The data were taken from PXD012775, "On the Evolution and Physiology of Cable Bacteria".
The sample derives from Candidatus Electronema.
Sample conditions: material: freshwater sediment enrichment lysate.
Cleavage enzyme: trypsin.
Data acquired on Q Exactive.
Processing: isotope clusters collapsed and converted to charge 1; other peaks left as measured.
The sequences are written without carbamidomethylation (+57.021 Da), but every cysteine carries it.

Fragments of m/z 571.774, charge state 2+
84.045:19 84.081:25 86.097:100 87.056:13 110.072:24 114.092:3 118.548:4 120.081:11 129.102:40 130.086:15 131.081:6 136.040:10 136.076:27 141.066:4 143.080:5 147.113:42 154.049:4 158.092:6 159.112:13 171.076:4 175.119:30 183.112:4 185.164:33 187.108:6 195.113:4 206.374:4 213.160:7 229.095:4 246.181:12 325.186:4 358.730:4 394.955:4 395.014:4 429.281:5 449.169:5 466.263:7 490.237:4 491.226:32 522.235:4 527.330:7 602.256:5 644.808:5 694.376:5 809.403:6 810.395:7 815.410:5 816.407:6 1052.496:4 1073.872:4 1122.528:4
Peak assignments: 147.11 y1, 246.18 y2, 466.26 y4, 694.38 y6, 809.40 y7, 522.24 y9++, 187.11 b2, 449.17 b4, 129.10 y1-H2O, 130.09 y1-NH3, 490.24 y9-CH4SO++, 159.11 a2, 84.05 imm(E-H2O), 84.08 imm(K-NH3), 136.08 imm(Y)
Peptide candidates: {"VSM(ox)DEVGYVK": "99%"}
Mods: oxidation on M3 | Backbone bonds with an ion: 7 of 9 | Neutral mass: 1141.533 Da | Order not fixed by the main ion series: E5-V6, G7-Y8